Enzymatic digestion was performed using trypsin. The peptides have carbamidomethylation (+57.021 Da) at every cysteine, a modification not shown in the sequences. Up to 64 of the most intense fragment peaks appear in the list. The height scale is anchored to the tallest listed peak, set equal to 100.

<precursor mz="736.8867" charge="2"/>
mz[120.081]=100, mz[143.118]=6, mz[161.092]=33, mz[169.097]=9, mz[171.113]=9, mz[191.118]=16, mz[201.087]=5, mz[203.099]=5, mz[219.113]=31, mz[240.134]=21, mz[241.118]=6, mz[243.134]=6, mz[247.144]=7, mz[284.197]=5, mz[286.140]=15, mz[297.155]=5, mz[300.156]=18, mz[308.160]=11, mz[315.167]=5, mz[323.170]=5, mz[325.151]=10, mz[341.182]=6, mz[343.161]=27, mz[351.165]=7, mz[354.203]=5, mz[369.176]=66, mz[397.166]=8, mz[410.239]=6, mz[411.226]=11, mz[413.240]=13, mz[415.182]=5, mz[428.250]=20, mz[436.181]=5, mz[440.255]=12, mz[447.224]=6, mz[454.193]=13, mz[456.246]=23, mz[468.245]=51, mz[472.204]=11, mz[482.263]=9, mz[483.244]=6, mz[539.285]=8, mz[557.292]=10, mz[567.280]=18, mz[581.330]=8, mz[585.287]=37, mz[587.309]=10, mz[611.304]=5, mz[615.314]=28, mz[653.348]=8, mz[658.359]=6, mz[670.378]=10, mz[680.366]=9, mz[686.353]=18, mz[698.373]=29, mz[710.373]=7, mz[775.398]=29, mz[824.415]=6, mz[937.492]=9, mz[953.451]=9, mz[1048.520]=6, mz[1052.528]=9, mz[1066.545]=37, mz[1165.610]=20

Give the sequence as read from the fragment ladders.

Charge 2+ and m/z 736.8867 put the neutral mass of the precursor at 1471.759 Da.

Reading from the C-terminal end, the y series starts at water plus a proton (19.018):
y2 161.092: +142.074 = tentatively A + A
y3 308.160: +147.068 = F
y 775.398: +467.238 = a stretch that the mass alone does not identify
Intact peptide (MH+) less the final y ion: 697.37 = a stretch that the mass alone does not identify

b ladder (N-terminus first), start = proton (1.007):
b 286.140: +285.133 = possibly E + R, or V + W
b 343.161: +57.021 = G
b 456.246: +113.085 = L/I
b 585.287: +129.041 = E
b 698.373: +113.086 = L/I
b 937.492: +239.119 = a stretch that the mass alone does not identify
b 1066.545: +129.053 = E
b 1165.610: +99.065 = V
Step from the final b ion to the whole peptide (MH+ - H2O): 289.15 = a stretch that the mass alone does not identify

Putting the steps together: <gap 285.133>GLEL<gap 239.119>EVF<gap 142.074>. This is not a full sequence. L = Leu or Ile.

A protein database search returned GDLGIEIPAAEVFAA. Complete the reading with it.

285.133: GDL, 285.132 by calculation
239.119: PAA, 239.127 by calculation
142.074: AA, 142.074 by calculation
The whole peptide comes to 1471.756 Da, against 1471.759 measured.

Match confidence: 99%
Peak identities: 120.08 is imm F | 143.12 is internal LG-CO | 161.09 is y2 | 169.10 is internal PA | 171.11 is internal LG | 191.12 is internal FA-CO | 201.09 is internal AE | 219.11 is internal FA | 240.13 is internal PAA | 243.13 is internal IE | 247.14 is internal VF | 284.20 is internal LGI | 286.14 is b3 | 300.16 is internal GIE | 308.16 is y3 | 315.17 is a4 | 325.15 is b4-H2O | 343.16 is b4 | 369.18 is internal PAAE | 411.23 is internal EIPA | 413.24 is internal LGIE | 428.25 is a5 | 447.22 is internal AEVF | 456.25 is b5 | 468.25 is internal PAAEV | 557.29 is a6 | 567.28 is b6-H2O | 585.29 is b6 | 615.31 is internal PAAEVF | 670.38 is a7 | 680.37 is b7-H2O | 698.37 is b7 | 775.40 is y8 | 937.49 is b10 | 1066.55 is b11 | 1165.61 is b12